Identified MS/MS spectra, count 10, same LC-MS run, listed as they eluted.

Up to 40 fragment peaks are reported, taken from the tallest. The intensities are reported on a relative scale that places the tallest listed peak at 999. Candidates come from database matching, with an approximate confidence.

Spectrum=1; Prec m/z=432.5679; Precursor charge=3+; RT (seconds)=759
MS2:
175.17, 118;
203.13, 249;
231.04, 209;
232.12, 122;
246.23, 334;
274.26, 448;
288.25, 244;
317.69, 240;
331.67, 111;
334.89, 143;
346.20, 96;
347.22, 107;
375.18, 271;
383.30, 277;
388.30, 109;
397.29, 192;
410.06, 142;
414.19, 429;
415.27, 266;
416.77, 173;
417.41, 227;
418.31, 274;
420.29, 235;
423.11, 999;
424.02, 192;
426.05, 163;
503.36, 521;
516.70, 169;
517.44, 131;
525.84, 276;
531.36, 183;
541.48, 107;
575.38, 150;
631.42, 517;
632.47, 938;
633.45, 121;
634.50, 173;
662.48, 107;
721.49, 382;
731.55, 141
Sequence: HKVPISMQEAR
Confidence: 99%
Precursor error: +0.2 ppm; Neutral mass: 1294.682 Da
Fragment ions:
175.17	y1
246.23	y2
288.25	b5(2+)
317.69	y5(2+)
331.67	b6(2+)
347.22	b3-H2O
375.18	y3
397.29	b7(2+)
503.36	y4
525.84	b9(2+)
575.38	b5
634.50	y5
662.48	b6
721.49	y6

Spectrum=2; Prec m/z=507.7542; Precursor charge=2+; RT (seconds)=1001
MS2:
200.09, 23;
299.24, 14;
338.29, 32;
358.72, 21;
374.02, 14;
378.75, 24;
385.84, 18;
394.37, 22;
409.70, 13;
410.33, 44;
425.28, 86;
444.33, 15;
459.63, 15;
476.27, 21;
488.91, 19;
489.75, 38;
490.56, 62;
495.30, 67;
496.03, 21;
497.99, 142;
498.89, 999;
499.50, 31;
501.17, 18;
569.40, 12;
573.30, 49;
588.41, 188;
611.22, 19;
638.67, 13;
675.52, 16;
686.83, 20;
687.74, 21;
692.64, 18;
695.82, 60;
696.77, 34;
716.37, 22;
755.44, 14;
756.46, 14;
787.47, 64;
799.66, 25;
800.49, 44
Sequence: QVAQYSYR
Confidence: 99%
Precursor error: +0.8 ppm; Neutral mass: 1013.494 Da
Fragment ions:
338.29	y2
358.72	y5(2+)
394.37	y6(2+)
410.33	b4-NH3
425.28	y3
498.89	precursor-H2O(2+)
573.30	b5-NH3
588.41	y4
716.37	y5
787.47	y6

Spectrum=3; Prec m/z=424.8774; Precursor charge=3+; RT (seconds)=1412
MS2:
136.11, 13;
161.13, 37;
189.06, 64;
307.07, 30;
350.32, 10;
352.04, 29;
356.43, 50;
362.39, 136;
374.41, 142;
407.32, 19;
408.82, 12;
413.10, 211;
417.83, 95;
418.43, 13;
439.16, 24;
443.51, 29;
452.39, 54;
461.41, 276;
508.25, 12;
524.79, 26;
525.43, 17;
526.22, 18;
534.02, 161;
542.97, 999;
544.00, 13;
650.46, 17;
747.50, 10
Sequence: GMYSSPPIHGAR
Confidence: 90%
Precursor error: +1.8 ppm; Neutral mass: 1271.610 Da
Fragment ions:
136.11	imm. Y
161.13	a2
189.06	b2
352.04	b3
362.39	y10(3+)
374.41	y7(2+)
417.83	y8(2+)
439.16	b4
452.39	y9-H2O(2+)
461.41	y9(2+)
526.22	b5
534.02	y10-H2O(2+)
542.97	y10(2+)
650.46	y6
747.50	y7

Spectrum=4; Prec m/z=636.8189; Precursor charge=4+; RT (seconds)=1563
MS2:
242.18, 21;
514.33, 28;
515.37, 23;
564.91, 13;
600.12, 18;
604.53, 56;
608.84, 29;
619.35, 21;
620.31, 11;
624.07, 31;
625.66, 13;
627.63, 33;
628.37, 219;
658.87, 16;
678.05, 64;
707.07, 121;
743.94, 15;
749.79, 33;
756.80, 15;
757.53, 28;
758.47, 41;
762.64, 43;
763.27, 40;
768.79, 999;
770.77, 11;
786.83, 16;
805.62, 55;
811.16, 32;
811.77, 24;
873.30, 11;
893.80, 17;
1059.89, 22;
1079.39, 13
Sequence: IQGQSGGMTIGRTENPDQDKNAVK
Confidence: 90%
Precursor error: +2.6 ppm; Neutral mass: 2543.246 Da
Fragment ions:
242.18	b2
514.33	b5
628.37	b7
678.05	y19(3+)
707.07	y20(3+)
768.79	y22(3+)
811.16	y23(3+)
1059.89	y20(2+)

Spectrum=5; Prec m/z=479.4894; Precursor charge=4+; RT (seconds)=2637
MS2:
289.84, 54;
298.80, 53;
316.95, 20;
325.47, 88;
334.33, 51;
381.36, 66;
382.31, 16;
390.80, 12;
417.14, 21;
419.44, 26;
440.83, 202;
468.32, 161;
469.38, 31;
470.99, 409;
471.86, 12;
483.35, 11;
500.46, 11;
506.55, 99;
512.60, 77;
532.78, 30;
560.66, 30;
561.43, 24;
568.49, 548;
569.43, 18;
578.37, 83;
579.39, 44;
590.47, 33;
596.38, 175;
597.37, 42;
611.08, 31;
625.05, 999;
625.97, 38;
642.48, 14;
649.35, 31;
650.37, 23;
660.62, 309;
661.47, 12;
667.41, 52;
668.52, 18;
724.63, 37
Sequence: HFIEDGHEVALAQSYAK
Confidence: 99%
Precursor error: +0.7 ppm; Neutral mass: 1913.928 Da
Fragment ions:
381.36	y3
382.31	y3+i
440.83	b12(3+)
468.32	y4
469.38	y4+i
506.55	b14-H2O(3+) or y14(3+)
532.78	b9(2+)
568.49	b10(2+)
578.37	y5-H2O
596.38	y5
597.37	y5+i
625.05	b11(2+)
649.35	y6-H2O
660.62	b12(2+)
667.41	y6
668.52	y6+i
724.63	b13(2+)

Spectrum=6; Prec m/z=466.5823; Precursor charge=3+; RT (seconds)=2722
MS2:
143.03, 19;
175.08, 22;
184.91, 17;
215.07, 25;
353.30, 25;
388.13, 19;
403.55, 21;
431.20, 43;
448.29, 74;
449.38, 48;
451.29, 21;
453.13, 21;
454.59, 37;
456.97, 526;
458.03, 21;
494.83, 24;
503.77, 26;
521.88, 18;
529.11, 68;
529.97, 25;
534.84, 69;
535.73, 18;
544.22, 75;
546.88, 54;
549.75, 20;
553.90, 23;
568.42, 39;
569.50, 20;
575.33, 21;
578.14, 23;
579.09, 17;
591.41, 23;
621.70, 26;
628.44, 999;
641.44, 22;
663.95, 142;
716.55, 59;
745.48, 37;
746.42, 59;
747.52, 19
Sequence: AAYFLIKDAEEK
Confidence: 90%
Precursor error: +0.9 ppm; Neutral mass: 1396.725 Da
Fragment ions:
453.13	b4
546.88	y9(2+)
591.41	y5
628.44	y10(2+)
663.95	y11(2+)

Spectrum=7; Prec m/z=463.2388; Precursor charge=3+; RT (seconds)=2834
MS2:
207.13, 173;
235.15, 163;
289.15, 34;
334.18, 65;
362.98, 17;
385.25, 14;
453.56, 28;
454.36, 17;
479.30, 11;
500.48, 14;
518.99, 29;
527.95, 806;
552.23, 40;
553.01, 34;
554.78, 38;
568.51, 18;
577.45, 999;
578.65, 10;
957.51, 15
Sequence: SFVPPLSNDFHK
Confidence: 90%
Precursor error: +1.0 ppm; Neutral mass: 1386.695 Da
Fragment ions:
207.13	a2
235.15	b2
334.18	b3
518.99	y9-H2O(2+)
527.95	y9(2+)
577.45	y10(2+)

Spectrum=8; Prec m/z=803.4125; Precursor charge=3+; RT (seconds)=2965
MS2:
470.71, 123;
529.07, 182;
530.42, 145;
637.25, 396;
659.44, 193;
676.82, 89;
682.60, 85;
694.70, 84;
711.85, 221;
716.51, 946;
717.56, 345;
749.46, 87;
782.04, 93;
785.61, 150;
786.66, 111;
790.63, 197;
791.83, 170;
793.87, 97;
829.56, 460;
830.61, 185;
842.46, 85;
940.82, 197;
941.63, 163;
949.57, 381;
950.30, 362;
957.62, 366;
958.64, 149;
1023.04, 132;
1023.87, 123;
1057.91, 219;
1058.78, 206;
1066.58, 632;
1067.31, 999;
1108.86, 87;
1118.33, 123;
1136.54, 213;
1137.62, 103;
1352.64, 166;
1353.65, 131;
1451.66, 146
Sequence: YLSFPARGEDSEVQIGENKLR
Confidence: 99%
Precursor error: +1.0 ppm; Neutral mass: 2407.216 Da
Fragment ions:
529.07	y9(2+)
530.42	y4
637.25	y11(2+)
659.44	y5
676.82	b12(2+)
682.60	y18(3+)
694.70	y12(2+)
716.51	y6
717.56	y6+i
749.46	y20(3+)
790.63	b14(2+)
829.56	y7
830.61	y7+i
949.57	y17(2+)
957.62	y8
958.64	y8+i
1023.04	y18(2+)
1066.58	y19(2+)
1108.86	b20-H2O(2+)
1136.54	b10
1137.62	b10+i
1352.64	b12
1353.65	b12+i
1451.66	b13

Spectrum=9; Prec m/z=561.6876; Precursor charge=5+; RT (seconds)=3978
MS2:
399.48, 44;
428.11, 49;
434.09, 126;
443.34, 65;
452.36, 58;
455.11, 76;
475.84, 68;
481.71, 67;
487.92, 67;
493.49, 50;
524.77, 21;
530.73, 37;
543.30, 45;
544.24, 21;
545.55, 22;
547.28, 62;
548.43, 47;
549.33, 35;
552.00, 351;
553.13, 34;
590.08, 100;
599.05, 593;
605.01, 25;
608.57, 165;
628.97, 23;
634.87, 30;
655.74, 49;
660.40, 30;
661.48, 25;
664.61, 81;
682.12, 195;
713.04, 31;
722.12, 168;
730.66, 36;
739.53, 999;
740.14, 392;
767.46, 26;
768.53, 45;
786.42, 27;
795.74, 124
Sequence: NVKPEHYLNTMDFLQAIRETQEK
Confidence: 90%
Precursor error: +1.9 ppm; Neutral mass: 2803.402 Da
Fragment ions:
552.00	y9(2+)
599.05	b10(2+)
608.57	y10(2+)
664.61	b11(2+)
682.12	y11(2+)
722.12	b12(2+)
739.53	y12(2+)

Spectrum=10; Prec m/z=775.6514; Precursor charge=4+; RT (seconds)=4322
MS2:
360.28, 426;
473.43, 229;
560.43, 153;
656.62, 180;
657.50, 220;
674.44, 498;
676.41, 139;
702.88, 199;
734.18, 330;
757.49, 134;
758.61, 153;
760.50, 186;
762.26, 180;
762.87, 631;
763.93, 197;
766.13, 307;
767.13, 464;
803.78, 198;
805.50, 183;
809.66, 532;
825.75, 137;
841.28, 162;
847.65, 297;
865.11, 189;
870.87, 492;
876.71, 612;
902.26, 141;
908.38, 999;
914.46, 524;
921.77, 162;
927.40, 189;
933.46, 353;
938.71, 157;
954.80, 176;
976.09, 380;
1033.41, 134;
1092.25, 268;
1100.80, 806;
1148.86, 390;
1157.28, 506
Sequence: QKVEALEAFTGFETNNKYEILNSLGQR
Confidence: 90%
Precursor error: +3.0 ppm; Neutral mass: 3098.576 Da
Fragment ions:
360.28	y3
473.43	y4
560.43	y5
674.44	y6
734.18	b19(3+)
809.66	b21(3+)
825.75	y14(2+)
847.65	b22(3+)
876.71	b23(3+)
914.46	b24(3+)
933.46	b25(3+)
954.80	b17(2+) or y16-H2O(2+)
976.09	b26(3+)
1100.80	b19(2+)
1157.28	b20(2+)

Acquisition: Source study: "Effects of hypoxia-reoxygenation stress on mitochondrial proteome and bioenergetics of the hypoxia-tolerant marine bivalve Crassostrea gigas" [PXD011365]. The sample was taken from Magallana gigas. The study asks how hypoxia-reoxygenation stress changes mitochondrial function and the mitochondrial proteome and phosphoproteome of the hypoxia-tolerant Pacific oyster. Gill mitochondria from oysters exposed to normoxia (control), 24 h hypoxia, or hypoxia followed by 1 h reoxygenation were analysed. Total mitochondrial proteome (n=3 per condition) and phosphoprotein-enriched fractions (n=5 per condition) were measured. The proteins underwent trypsin digestion. These are CID spectra. MS2 resolution: low (0.5 m/z tolerance).